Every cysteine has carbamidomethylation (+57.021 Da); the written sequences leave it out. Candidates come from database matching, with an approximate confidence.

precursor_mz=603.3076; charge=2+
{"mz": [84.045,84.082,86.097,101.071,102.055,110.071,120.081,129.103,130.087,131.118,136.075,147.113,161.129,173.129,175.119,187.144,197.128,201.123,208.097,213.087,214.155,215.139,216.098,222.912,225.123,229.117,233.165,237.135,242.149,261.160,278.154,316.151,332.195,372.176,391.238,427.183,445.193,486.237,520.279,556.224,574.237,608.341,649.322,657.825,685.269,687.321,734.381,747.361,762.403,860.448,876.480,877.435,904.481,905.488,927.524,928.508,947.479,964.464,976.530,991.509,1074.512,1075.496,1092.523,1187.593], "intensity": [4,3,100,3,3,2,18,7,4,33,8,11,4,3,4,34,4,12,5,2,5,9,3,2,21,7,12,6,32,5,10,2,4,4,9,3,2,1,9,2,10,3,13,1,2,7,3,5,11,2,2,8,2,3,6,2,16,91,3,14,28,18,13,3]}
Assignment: IQSDLEELMK
Confidence: 0.99
PTMs: none
Intensity explained: 64%
Bonds covered: 9 of 9
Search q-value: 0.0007
Precursor neutral mass: 1204.601 Da
Ions assigned: 147.113 is y1 +K, 278.154 is y2 +M, 391.238 is y3 +L, 520.279 is y4 +E, 649.322 is y5 +E, 762.403 is y6 +L, 877.435 is y7 +D, 964.464 is y8 +S, 1092.523 is y9 +Q, 242.149 is b2 +IQ, 129.103 is y1-H2O, 130.087 is y1-NH3, 1074.512 is y9-H2O, 1075.496 is y9-NH3, 225.123 is b2-NH3, 427.183 is b4-NH3, 214.155 is a2, 201.123 is internal DL-CO, 216.098 is internal QS, 229.117 is internal DL, 316.151 is internal SDL, 372.176 is internal LEE, 445.193 is internal SDLE, 84.045 is E-H2O immonium, 84.082 is K-NH3 immonium, 86.097 is L/I immonium, 101.071 is Q immonium, 102.055 is E immonium

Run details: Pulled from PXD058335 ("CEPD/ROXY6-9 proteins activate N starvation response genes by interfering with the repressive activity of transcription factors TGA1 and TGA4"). The material is from Arabidopsis thaliana. Digestion: trypsin. MS instrument: Q Exactive HF. The peak lists were processed by MaxQuant, which moves fragments of known charge to their 1+ m/z.